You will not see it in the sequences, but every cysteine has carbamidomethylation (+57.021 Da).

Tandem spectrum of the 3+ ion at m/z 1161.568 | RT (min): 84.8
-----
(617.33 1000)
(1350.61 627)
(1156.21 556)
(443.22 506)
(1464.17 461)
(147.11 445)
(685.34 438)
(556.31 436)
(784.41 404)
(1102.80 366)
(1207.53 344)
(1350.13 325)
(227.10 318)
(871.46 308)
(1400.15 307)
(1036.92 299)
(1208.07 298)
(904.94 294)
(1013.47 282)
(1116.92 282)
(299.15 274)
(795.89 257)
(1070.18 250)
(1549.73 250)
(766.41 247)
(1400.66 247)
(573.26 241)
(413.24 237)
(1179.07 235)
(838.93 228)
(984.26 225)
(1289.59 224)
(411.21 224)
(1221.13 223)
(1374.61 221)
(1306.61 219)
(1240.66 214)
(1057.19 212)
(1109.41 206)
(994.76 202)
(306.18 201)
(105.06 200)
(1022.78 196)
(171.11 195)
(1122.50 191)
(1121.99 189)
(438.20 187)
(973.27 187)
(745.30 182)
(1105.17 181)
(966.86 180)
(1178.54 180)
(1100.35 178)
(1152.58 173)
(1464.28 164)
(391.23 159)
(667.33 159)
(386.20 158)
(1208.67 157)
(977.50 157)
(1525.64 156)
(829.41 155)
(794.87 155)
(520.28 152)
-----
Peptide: LGSQGLEVSAQGLGCMGM(ox)SAFYGPPKPEPEMIK
Conf.: uncertain, 60%
Lower-ranked matches: LGSQGLEVSAQGLGCM(ox)GMSAFYGPPKPEPEMIK, outside chance, 30%
Same sequence; the site is what is uncertain.
Protein: NADP-dependent oxidoreductase domain-containing protein (L484_021750, W9RWG0)
Peak annotations for the leading candidate:
-----
(617.33 1000) [y5]
(1350.61 627) [unknown]
(1156.21 556) [unknown]
(443.22 506) [b5]
(1464.17 461) [y27^2]
(147.11 445) [y1]
(685.34 438) [b7]
(556.31 436) [b6]
(784.41 404) [b8]
(1102.80 366) [unknown]
(1207.53 344) [unknown]
(1350.13 325) [y25^2]
(227.10 318) [unknown]
(871.46 308) [b9]
(1400.15 307) [unknown]
(1036.92 299) [unknown]
(1208.07 298) [unknown]
(904.94 294) [unknown]
(1013.47 282) [y18^2]
(1116.92 282) [unknown]
(299.15 274) [unknown]
(795.89 257) [unknown]
(1070.18 250) [unknown]
(1549.73 250) [unknown]
(766.41 247) [b8-H2O]
(1400.66 247) [unknown]
(573.26 241) [unknown]
(413.24 237) [unknown]
(1179.07 235) [unknown]
(838.93 228) [unknown]
(984.26 225) [unknown]
(1289.59 224) [unknown]
(411.21 224) [unknown]
(1221.13 223) [unknown]
(1374.61 221) [unknown]
(1306.61 219) [y24^2]
(1240.66 214) [b13]
(1057.19 212) [unknown]
(1109.41 206) [unknown]
(994.76 202) [unknown]
(306.18 201) [unknown]
(105.06 200) [unknown]
(1022.78 196) [unknown]
(171.11 195) [unknown]
(1122.50 191) [unknown]
(1121.99 189) [y20^2]
(438.20 187) [unknown]
(973.27 187) [unknown]
(745.30 182) [unknown]
(1105.17 181) [unknown]
(966.86 180) [unknown]
(1178.54 180) [y21^2]
(1100.35 178) [unknown]
(1152.58 173) [unknown]
(1464.28 164) [unknown]
(391.23 159) [y3]
(667.33 159) [b7-H2O]
(386.20 158) [unknown]
(1208.67 157) [unknown]
(977.50 157) [unknown]
(1525.64 156) [unknown]
(829.41 155) [unknown]
(794.87 155) [unknown]
(520.28 152) [y4]
-----

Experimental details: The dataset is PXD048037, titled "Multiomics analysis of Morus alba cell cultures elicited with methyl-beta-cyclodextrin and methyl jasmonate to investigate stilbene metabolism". organism=Morus alba. Lyophilized cells washed, phenol protein extraction, methanol/ammonium acetate precipitation, trypsin digestion, C18 cleanup; Agilent 1290 UHPLC with AdvanceBio Peptide mapping column, 3-40% ACN gradient, 6550 iFunnel Q-TOF, Auto MS/MS top 20, label-free. Experimental condition: material: suspension culture cells; extract: total protein, phenol extraction, tryptic digest; time: 24 h. Digestion was done with trypsin. Data were collected with CID fragmentation on 6550 iFunnel Q-TOF LC/MS.